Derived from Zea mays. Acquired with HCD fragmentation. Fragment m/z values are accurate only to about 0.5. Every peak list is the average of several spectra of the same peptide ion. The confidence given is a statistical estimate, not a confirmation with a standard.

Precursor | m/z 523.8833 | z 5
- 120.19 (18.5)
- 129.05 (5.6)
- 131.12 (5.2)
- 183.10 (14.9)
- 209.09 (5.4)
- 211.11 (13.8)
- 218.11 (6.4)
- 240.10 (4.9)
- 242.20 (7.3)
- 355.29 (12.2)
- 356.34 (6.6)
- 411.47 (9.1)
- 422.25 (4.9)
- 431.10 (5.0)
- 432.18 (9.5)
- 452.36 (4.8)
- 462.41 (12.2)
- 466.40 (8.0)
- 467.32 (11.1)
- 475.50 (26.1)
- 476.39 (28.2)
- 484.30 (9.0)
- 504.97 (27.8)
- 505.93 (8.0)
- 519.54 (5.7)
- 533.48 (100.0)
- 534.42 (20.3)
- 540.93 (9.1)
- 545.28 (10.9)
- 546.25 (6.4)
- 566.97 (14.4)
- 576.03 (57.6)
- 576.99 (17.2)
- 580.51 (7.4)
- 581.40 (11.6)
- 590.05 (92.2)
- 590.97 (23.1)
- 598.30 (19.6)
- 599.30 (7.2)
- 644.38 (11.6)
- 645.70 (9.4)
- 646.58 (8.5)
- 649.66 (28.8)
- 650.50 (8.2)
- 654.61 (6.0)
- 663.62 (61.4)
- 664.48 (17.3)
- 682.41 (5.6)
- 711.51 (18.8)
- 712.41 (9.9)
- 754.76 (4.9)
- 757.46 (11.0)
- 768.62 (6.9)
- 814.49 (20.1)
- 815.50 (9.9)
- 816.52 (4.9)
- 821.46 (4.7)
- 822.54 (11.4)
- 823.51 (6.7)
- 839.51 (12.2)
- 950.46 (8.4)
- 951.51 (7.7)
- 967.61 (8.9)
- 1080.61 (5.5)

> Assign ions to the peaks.
218.11 = y(2) +AK, 355.29 = y(3) +H, 484.30 = y(4) +E, 598.30 = y(5) +N, 711.51 = y(6) +L, 839.51 = y(7) +Q, 967.61 = y(8) +Q, 1080.61 = y(9) +L, 540.93 = y(9)²⁺, 432.18 = b(3) +C(cam)RD, 545.28 = b(4) +L, 644.38 = b(5) +V, 757.46 = b(6) +L, 814.49 = b(7) +G, 476.39 = b(8)²⁺ +H, 504.97 = b(9)²⁺ +G, 533.48 = b(10)²⁺ +G, 590.05 = b(11)²⁺ +L, 663.62 = b(12)²⁺ +F, 768.62 = b(14)²⁺ +PL, 467.32 = y(4)-NH3, 821.46 = y(7)-H2O, 822.54 = y(7)-NH3, 120.19 = imm F, 599.30 = y(5) isotope, 712.41 = y(6) isotope, 815.50 = b(7) isotope, 823.51 = y(7)-NH3 isotope

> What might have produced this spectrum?
C(cam)RDLVLGHGGLFPLLQQLNEHAK
Probability: 0.99
Also possible: none